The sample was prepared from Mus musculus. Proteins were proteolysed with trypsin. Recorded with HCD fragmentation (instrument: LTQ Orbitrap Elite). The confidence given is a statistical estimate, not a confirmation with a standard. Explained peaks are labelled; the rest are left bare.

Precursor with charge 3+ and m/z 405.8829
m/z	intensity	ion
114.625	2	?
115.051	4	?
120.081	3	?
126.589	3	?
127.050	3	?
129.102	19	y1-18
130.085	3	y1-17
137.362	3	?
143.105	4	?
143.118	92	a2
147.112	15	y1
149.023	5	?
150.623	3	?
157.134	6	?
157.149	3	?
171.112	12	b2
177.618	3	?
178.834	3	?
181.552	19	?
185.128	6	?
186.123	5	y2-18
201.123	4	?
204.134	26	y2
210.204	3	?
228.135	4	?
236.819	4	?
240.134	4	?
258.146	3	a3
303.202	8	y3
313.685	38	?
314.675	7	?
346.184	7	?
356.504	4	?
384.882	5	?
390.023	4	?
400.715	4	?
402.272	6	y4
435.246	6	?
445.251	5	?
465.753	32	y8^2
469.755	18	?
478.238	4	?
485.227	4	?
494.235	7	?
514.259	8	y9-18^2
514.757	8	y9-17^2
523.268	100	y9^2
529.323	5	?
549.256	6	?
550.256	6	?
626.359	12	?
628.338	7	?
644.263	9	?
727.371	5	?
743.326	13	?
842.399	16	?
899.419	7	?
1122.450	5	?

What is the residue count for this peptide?
The peptide is 11 residues long.

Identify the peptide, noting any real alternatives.
GLDNREEVVGK [near certain]

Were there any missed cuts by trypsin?
The missed-cleavage count is 1, with no cut after R5.

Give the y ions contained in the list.
y1, y2, y3, y4, y8 and y9.

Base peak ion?
The peak at m/z 523.268 is the ion y9^2, which here means the last 9 residues (DNREEVVGK), charge 2+.

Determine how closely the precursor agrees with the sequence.
The theoretical m/z is 405.8824, which gives an error of +1.1 ppm.